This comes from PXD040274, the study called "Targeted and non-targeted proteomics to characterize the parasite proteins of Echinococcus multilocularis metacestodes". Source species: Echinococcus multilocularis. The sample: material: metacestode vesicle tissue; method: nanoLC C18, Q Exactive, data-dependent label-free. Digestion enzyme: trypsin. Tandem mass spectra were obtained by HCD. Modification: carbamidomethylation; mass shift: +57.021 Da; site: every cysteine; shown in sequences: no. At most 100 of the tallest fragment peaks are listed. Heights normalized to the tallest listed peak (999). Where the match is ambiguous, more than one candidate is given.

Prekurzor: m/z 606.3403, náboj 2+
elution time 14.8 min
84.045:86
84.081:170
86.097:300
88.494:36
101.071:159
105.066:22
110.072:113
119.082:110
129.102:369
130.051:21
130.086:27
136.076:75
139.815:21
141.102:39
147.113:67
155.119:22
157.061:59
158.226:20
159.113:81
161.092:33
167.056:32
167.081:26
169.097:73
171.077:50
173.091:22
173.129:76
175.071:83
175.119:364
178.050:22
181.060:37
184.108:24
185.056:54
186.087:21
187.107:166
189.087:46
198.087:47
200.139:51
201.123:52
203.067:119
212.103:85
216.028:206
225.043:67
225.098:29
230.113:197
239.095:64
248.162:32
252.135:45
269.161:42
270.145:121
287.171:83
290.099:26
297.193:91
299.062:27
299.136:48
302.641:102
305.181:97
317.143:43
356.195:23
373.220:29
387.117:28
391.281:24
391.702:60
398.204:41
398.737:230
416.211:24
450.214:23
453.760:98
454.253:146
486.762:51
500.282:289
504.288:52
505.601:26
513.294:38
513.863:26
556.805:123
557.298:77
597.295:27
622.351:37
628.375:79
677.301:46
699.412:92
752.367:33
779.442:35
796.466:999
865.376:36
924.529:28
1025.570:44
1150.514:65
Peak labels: 175.119 is y1 | 500.282 is y4 | 628.375 is y5 | 699.412 is y6 | 796.466 is y7 | 398.737 is y7^2+ | 924.529 is y8 | 1025.570 is y9 | 513.294 is y9^2+ | 556.805 is y10^2+ | 187.107 is b2 | 416.211 is b4 | 779.442 is y7-NH3 | 453.760 is y8-H2O^2+ | 454.253 is y8-NH3^2+ | 504.288 is y9-H2O^2+ | 169.097 is b2-H2O | 270.145 is b3-H2O | 398.204 is b4-H2O | 159.113 is a2 | 161.092 is ST-CO internal | 171.077 is ST-H2O internal | 189.087 is ST internal | 200.139 is AK internal | 212.103 is TQ-H2O internal | 230.113 is TQ internal | 297.193 is PAK internal | 299.136 is STQ-H2O internal | 317.143 is STQ internal | 622.351 is PAKPID internal | 84.045 is Imm-Q-NH3 | 84.081 is Imm-K-NH3 | 86.097 is Imm-L/I | 101.071 is Imm-Q
Interpretation: VSTQPAKPIDR (0.99)
Chemical formula: C52H90N16O17
Precursor error: -0.8 ppm
Matched intensity: 60%
Bond coverage: 8 of 10
From protein: Eukaryotic release factor 3 erfs (A0A068Y9V6)
Location: 308-318
Species: Echinococcus multilocularis